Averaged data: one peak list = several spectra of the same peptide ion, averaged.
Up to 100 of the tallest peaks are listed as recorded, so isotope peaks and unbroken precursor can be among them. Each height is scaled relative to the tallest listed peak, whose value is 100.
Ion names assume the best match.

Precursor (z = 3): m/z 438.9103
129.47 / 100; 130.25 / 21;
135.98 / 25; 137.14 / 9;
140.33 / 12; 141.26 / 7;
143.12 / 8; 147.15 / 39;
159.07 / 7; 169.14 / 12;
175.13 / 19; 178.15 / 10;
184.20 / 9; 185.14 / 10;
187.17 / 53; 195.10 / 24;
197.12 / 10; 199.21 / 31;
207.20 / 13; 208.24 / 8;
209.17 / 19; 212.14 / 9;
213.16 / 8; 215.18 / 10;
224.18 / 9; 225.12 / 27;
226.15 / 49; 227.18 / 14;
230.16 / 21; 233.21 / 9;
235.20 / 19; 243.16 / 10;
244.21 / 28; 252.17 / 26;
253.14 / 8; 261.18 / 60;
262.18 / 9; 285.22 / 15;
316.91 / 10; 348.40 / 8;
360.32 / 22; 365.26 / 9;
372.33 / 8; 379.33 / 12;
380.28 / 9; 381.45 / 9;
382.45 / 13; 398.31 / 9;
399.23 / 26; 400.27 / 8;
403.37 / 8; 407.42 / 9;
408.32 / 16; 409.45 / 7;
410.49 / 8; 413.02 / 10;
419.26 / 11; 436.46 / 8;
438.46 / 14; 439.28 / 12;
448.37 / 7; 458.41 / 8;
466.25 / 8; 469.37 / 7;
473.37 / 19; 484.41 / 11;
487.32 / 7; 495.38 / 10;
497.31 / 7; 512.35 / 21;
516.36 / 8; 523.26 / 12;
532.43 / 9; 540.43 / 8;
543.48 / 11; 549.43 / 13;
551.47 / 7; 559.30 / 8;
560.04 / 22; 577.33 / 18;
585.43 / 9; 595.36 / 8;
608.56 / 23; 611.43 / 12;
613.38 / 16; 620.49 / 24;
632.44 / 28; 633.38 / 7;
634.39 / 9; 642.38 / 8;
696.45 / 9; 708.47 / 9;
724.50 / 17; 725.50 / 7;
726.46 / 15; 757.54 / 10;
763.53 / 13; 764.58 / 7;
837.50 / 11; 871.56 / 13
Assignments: y1 147.15 | y2 261.18 | y3 360.32 | y4 473.37 | y5 620.49 | y6 757.54 | y6(2+) 379.33 | y7 871.56 | y7(2+) 436.46 | y9(2+) 543.48 | b2 230.16 | b6(2+) 348.40 | y2-H2O 243.16 | y2-NH3 244.21 | b2-H2O 212.14 | b8-H2O(2+) 469.37
What it could be: {"TQTINHFLVNK": "confident, 99%"}
PTMs: none; Chemical formula: C59H95N17O17; Monoisotopic mass: 1313.7092 Da; Matched intensity: 20%; Residues the ladder does not order: T1-Q2, T3-I4

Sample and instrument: Sample species: Zea mays. Peptide fragmentation: HCD. Low-resolution MS/MS; allow 0.5 m/z on fragment masses.